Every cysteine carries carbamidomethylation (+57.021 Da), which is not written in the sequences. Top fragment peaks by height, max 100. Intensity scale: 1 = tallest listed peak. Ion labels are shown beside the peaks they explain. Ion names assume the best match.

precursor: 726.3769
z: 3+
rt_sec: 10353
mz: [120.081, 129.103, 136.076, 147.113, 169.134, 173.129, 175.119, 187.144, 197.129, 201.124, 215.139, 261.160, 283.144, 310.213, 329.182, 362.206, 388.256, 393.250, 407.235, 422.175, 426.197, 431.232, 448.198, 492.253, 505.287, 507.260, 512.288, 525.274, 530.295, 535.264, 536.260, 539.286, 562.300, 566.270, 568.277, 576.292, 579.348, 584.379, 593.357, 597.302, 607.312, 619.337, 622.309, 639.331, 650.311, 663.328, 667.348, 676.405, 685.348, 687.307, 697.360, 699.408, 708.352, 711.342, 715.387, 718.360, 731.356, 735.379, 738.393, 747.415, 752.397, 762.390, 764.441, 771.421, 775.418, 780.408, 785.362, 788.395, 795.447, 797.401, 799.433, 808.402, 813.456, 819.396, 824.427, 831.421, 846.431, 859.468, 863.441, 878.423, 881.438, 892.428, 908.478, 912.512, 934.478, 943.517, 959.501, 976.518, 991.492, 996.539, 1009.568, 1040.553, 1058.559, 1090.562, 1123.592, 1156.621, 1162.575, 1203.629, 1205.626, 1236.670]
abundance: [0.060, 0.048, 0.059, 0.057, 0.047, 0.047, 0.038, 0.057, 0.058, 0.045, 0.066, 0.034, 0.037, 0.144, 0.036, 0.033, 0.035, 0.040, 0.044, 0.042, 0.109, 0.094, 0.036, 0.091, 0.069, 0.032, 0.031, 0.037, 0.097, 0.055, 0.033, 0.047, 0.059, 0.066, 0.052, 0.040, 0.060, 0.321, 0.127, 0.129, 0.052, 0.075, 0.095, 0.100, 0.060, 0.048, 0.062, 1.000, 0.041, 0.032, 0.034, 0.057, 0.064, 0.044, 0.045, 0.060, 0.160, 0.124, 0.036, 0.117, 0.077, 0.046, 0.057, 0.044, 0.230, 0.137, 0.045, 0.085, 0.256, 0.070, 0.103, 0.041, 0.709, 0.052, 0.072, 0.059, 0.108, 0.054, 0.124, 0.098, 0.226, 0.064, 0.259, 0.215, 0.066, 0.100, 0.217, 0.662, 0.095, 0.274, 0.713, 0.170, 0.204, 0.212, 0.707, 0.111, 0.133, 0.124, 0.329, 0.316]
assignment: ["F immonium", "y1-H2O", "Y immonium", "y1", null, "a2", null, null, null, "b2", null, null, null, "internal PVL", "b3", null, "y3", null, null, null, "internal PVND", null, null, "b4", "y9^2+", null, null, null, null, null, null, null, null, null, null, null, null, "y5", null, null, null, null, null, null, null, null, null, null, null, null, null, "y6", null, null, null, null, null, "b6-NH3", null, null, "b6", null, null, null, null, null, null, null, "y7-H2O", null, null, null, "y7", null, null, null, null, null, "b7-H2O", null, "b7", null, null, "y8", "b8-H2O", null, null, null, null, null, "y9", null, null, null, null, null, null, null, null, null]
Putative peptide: TVQYFLEASEPVNDPVLQK, 99%
Modifications: none
Calculated mass: 2176.1052 Da
Mass error: +1.7 ppm
Cleavages seen: 12 of 18
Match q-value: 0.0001
Taxon: Toxoplasma gondii
Stretches of unproven order: T1-V2, F5-L6, A8-E10, P15-V16, L17-Q18
Another precursor seems to contribute: LTLFYHPSVFVK (2+, m/z 725.91): b2 215.139, y3 393.250, y5 579.348, y6 676.405, b6 775.418, b8 959.501, y9 1123.592

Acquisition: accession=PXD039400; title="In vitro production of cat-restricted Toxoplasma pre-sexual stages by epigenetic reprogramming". The study's record names Homo sapiens and Toxoplasma gondii RH. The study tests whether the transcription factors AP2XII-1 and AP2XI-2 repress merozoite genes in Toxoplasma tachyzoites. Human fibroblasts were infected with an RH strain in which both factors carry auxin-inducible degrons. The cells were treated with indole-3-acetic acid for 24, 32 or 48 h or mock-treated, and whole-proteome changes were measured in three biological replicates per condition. Sample details: strain: RH AP2XII-1 mAID / AP2XI-2 mAID; material: infected human foreskin fibroblast cells; genotype: AP2XII-1 and AP2XI-2 conditional double knockdown (auxin-inducible degron); treatment: indole-3-acetic acid (AP2 depletion); time: 48 h; medium: DMEM with 10% fetal bovine serum. Proteins were subjected to digestion with trypsin. MS/MS acquired on Q Exactive HF.